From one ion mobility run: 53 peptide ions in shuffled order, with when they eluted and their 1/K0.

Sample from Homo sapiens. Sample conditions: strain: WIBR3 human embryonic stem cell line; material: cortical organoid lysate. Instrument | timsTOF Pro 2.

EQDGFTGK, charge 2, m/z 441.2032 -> 1/K0 0.757, RT 6.3 min
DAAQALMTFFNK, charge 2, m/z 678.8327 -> 1/K0 0.915, RT 77.2 min
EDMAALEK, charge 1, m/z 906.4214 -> 1/K0 1.063, RT 18.3 min
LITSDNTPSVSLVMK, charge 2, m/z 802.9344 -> 1/K0 1.013, RT 54.1 min
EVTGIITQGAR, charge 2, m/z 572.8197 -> 1/K0 0.854, RT 29.3 min
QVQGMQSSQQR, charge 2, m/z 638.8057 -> 1/K0 0.911, RT 4.2 min
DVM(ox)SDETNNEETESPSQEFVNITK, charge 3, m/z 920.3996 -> 1/K0 0.948, RT 53.4 min
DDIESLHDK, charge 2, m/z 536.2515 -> 1/K0 0.832, RT 12.8 min
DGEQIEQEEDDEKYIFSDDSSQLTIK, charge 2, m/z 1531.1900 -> 1/K0 1.346, RT 61.4 min
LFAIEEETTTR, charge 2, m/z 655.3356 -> 1/K0 0.905, RT 42.7 min
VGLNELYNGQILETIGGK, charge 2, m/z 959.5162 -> 1/K0 1.110, RT 73.5 min
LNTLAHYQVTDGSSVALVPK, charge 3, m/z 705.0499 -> 1/K0 0.961, RT 51.1 min
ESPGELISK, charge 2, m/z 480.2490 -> 1/K0 0.795, RT 23.4 min
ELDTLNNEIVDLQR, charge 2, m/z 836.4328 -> 1/K0 1.031, RT 58.3 min
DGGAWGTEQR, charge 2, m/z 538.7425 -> 1/K0 0.796, RT 13.8 min
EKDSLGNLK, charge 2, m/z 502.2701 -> 1/K0 0.828, RT 9.3 min
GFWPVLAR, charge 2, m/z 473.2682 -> 1/K0 0.784, RT 59.4 min
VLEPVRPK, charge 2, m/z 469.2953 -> 1/K0 0.808, RT 11.9 min
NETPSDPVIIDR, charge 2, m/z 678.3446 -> 1/K0 0.921, RT 36.2 min
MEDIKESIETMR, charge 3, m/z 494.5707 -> 1/K0 0.781, RT 38.5 min
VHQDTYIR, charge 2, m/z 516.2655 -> 1/K0 0.845, RT 7.9 min
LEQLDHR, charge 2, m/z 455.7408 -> 1/K0 0.768, RT 6.8 min
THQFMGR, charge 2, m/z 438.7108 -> 1/K0 0.743, RT 6.0 min
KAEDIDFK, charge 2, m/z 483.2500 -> 1/K0 0.806, RT 12.6 min
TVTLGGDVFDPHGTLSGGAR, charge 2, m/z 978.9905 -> 1/K0 1.146, RT 52.3 min
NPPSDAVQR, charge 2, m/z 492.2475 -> 1/K0 0.786, RT 7.4 min
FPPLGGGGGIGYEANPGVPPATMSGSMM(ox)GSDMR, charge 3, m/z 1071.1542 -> 1/K0 1.036, RT 67.0 min
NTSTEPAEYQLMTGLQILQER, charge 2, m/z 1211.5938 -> 1/K0 1.216, RT 78.0 min
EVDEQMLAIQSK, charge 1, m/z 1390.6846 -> 1/K0 1.541, RT 40.2 min
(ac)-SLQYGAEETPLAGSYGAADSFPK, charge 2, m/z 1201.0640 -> 1/K0 1.256, RT 70.3 min
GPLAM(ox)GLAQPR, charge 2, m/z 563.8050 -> 1/K0 0.898, RT 48.5 min
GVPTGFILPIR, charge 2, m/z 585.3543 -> 1/K0 0.857, RT 65.8 min
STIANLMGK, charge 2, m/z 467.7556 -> 1/K0 0.777, RT 33.6 min
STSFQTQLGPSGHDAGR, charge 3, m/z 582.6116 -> 1/K0 0.774, RT 22.9 min
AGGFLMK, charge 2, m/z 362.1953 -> 1/K0 0.670, RT 23.4 min
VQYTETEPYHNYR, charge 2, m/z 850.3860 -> 1/K0 1.020, RT 22.2 min
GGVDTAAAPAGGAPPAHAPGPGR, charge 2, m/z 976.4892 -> 1/K0 1.103, RT 23.7 min
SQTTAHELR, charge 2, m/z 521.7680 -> 1/K0 0.845, RT 3.7 min
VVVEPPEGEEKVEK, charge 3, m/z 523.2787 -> 1/K0 0.824, RT 23.2 min
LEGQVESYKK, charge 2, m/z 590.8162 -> 1/K0 0.897, RT 8.7 min
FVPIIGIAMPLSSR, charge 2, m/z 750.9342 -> 1/K0 0.968, RT 80.9 min
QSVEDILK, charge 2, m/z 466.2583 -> 1/K0 0.792, RT 37.3 min
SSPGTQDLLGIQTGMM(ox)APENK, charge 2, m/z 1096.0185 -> 1/K0 1.149, RT 54.5 min
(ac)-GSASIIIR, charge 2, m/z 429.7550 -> 1/K0 0.756, RT 27.7 min
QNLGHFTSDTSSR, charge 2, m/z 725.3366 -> 1/K0 0.954, RT 13.8 min
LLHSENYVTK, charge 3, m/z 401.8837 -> 1/K0 0.713, RT 16.0 min
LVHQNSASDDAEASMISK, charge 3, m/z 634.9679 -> 1/K0 0.823, RT 23.0 min
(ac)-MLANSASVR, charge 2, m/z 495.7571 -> 1/K0 0.842, RT 39.3 min
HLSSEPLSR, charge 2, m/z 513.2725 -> 1/K0 0.811, RT 9.6 min
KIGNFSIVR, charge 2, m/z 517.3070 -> 1/K0 0.851, RT 38.8 min
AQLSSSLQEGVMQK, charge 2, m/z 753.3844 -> 1/K0 1.015, RT 36.0 min
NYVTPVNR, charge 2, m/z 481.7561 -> 1/K0 0.787, RT 14.9 min
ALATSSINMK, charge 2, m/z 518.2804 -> 1/K0 0.818, RT 24.5 min